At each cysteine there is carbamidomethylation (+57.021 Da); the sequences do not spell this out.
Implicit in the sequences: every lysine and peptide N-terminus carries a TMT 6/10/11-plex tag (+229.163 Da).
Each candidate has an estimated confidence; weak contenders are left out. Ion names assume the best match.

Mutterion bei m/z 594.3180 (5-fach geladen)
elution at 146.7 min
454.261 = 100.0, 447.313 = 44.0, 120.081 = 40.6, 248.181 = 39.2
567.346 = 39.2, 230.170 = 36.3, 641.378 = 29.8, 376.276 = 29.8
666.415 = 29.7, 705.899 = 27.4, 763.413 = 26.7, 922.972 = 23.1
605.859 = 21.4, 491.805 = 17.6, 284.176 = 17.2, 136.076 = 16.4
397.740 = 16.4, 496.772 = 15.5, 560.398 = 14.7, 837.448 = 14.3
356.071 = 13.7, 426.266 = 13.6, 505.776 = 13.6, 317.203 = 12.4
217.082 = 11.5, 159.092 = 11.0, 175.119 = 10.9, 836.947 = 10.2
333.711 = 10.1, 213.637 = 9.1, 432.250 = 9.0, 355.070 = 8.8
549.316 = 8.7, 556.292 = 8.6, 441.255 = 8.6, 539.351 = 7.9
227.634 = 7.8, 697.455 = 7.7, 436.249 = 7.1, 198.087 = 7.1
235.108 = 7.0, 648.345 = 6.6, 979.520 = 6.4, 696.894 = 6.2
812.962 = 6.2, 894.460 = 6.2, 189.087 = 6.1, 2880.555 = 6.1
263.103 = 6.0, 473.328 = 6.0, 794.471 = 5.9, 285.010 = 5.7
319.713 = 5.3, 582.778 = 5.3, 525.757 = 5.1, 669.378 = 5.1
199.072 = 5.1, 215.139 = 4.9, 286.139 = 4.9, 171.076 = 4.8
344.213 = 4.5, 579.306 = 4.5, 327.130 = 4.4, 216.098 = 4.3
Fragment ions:
376.276: y1
447.313: y2
560.398: y3
697.455: y4
491.805: y6++
549.316: y7++
605.859: y8++
641.378: y9++
705.899: y10++
763.413: y11++
836.947: y12++
894.460: y13++
922.972: y14++
979.520: y15++
317.203: b1
454.261: b2
227.634: b2++
567.346: b3
284.176: b3++
666.415: b4
333.711: b4++
794.471: b5
397.740: b5++
441.255: b6++
505.776: b7++
648.345: b10++
696.894: y10-H2O++
436.249: b2-H2O
432.250: b6-H2O++
496.772: b7-H2O++
426.266: a2
539.351: a3
189.087: int. SE-CO
198.087: int. QS-H2O
199.072: int. SE-H2O
216.098: int. QS
217.082: int. SE
235.108: int. DF-CO
263.103: int. DF
286.139: int. IGD
120.081: immonium F
230.170: cleaved tag
837.448: y12++ 13C
Best candidate: SHIVQSEIGDFDEALDREHLAK
Match confidence: high, 99%
Not ruled out: none in contention
Chemical formula: C124[13C]8H209N33[15N]2O42
Calculated monoisotopic mass: 2966.5503 Da
Matched intensity: 80%
Bonds covered: 20 of 21
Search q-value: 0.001
Protein: FERM, ARHGEF and pleckstrin domain-containing protein 1 (FARP1, Q9Y4F1)
Location: 161-182
Specificity: one end was not made by the enzyme
Order not fixed by the main ion series: R17-E18

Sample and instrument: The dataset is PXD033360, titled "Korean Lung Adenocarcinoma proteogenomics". The sample was taken from Homo sapiens. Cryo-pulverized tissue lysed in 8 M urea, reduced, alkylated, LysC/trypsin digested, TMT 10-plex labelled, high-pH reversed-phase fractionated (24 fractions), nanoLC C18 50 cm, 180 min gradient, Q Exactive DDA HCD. Sample conditions: material: lung tissue; clinical group: never-smoker lung adenocarcinoma without EGFR or ALK alteration; extract: tryptic peptides, high-pH reversed-phase fraction, global proteome; fraction: 24. The protease used was trypsin. The peptide ions were fragmented by HCD; the mass spectrometer was Q Exactive.